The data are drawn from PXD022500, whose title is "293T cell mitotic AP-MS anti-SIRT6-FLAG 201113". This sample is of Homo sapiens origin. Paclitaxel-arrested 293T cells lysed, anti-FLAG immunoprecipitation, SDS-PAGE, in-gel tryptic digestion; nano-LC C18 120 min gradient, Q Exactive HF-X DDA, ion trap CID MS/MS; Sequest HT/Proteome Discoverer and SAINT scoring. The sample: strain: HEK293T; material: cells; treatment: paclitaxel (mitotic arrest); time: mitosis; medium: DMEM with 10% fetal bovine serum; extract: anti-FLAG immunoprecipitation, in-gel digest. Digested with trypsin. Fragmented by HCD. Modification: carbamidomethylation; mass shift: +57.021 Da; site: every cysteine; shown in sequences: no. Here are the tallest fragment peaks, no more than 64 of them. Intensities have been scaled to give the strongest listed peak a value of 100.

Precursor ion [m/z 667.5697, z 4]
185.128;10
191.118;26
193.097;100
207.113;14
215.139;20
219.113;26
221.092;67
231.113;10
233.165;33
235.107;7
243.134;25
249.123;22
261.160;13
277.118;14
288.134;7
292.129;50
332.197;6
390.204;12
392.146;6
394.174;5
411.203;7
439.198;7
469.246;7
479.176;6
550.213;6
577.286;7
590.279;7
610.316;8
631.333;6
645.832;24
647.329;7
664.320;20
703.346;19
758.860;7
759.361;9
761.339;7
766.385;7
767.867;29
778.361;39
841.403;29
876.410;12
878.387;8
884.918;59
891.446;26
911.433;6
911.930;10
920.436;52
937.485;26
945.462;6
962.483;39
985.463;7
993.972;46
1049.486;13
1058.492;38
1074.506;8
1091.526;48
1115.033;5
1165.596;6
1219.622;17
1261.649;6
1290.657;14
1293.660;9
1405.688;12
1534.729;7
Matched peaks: 577.286: y4, 664.320: y5, 778.361: y6, 891.446: y7, 962.483: y8, 1091.526: y9, 1219.622: y10, 610.316: y10++, 1290.657: y11, 645.832: y11++, 1405.688: y12, 703.346: y12++, 1534.729: y13, 767.867: y13++, 841.403: y14++, 884.918: y15++, 590.279: y15+++, 920.436: y16++, 993.972: y17++, 1058.492: y18++, 1115.033: y19++, 221.092: b2, 292.129: b3, 439.198: b4, 761.339: y6-NH3, 1074.506: y9-NH3, 758.860: y13-H2O++, 759.361: y13-NH3++, 876.410: y15-NH3++, 911.433: y16-H2O++, 911.930: y16-NH3++, 985.463: y17-NH3++, 1049.486: y18-H2O++, 411.203: a4, 185.128: internal AL, 191.118: internal AF-CO, 207.113: internal YA-CO, 215.139: internal IE-CO, 219.113: internal AF, 233.165: internal FI-CO, 235.107: internal YA, 243.134: internal IE, 249.123: internal EF-CO, 261.160: internal FI, 277.118: internal EF, 332.197: internal AFI, 390.204: internal FIE, 392.146: internal FED, 479.176: internal SFED
Leading candidate: GYAFIEFASFEDAKEALNSCNKR
Probability correct: 99%
Monoisotopic mass: 2666.2435 Da; Error: +2.3 ppm; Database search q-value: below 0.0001; Source protein: Nucleolin (NCL, P19338); Protein positions: 524-546; Observed mass: 2666.250 Da